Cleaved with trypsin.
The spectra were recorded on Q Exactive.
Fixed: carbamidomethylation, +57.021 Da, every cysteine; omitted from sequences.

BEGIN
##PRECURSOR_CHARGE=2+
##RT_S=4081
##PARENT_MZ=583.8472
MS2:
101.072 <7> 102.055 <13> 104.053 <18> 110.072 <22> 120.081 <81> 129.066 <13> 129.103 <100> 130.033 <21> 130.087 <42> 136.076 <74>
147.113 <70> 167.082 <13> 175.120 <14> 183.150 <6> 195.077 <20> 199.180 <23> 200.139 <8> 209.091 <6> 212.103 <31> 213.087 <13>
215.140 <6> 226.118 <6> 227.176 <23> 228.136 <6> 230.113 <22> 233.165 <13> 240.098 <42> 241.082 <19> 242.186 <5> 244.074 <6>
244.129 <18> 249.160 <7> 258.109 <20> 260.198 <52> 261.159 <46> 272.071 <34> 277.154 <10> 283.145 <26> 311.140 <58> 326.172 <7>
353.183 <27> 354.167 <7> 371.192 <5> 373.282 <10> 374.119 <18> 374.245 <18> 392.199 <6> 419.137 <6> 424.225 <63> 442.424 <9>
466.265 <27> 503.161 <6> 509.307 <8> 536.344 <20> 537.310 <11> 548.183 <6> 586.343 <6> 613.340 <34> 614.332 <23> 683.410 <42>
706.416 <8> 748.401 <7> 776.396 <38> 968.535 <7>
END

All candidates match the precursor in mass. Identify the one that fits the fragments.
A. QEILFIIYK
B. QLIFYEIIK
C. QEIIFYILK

Result: C, QEIIFYILK.

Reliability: 99%
Peak annotations:
  129.103 y1-H2O
  120.081 Imm-F
  136.076 Imm-Y
  147.113 y1
  424.225 IFY internal
  311.140 FY internal
  260.198 y2
  261.159 IF internal
  130.087 y1-NH3
  240.098 b2-H2O
  683.410 y5
  776.396 b6-H2O
  613.340 b5-H2O
  466.265 b4-H2O
  353.183 b3-H2O
  283.145 FY-CO internal
  199.180 II-CO internal
  227.176 II internal
  230.113 a2
  536.344 y4
  258.109 b2
  241.082 b2-NH3
  374.245 IIF internal
  102.055 Imm-E
  233.165 IF-CO internal
  537.310 IIFY internal
  277.154 YI internal
  373.282 y3
  354.167 b3-NH3
  249.160 YI-CO internal
  101.072 a1
  242.186 y2-H2O
  371.192 b3